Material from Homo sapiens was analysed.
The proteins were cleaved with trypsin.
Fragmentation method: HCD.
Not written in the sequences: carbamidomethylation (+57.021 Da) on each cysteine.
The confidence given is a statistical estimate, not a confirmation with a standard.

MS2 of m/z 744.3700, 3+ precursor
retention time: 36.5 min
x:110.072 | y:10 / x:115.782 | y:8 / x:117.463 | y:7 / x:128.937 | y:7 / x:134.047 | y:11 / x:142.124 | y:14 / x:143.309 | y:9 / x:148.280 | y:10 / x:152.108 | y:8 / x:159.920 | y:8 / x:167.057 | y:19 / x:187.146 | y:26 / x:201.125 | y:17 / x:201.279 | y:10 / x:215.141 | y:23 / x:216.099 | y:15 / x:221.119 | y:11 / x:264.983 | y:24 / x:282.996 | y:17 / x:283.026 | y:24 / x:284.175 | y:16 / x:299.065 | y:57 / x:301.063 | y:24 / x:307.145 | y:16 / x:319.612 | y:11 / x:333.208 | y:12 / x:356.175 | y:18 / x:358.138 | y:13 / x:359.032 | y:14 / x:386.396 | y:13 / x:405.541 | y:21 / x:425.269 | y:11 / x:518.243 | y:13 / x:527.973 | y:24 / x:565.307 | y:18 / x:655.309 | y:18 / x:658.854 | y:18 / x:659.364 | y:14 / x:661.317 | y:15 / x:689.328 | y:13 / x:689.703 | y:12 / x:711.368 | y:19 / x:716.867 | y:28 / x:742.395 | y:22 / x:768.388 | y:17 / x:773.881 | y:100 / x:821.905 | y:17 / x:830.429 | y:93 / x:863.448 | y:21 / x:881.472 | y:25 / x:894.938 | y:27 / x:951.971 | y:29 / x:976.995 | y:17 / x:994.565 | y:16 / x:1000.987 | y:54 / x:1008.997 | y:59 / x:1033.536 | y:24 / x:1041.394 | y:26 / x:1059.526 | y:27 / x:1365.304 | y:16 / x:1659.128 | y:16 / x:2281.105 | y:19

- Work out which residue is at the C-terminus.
  It is lysine (K).

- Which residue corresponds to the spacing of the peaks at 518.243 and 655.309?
  gap=137.066; residue=histidine (H); residue mass=137.059

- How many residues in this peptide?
  19 residues.

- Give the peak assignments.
  - 284.18: y2 +HK
- 518.24: y4 +SM(ox)
- 655.31: y5 +H
- 768.39: y6 +L
- 881.47: y7 +I
- 994.57: y8 +I
- 658.85: y11^2 +QGH
- 773.88: y13^2 +DD
- 830.43: y14^2 +L
- 894.94: y15^2 +E
- 951.97: y16^2 +N
- 1009.00: y17^2 +N
- 1059.53: y18^2 +T
- 215.14: b2 +LT
- 863.45: y7-18
- 821.91: y14-17^2
- 977.00: y17-64^2
- 187.15: a2
- 216.10: internal TN
- 358.14: internal NNE
- 110.07: imm. H

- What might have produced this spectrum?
  LTNNELDDQGHIILHSM(ox)HK
Certainty: very strong, 99%

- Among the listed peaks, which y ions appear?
  y2, y4, y5, y6, y7, y8, y11, y13, y14, y15, y16, y17 and y18.

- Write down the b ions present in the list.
  b2.

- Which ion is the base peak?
  The identity of the m/z 773.881 peak is y13^2: the last 13 residues (DDQGHIILHSMHK), charge 2+.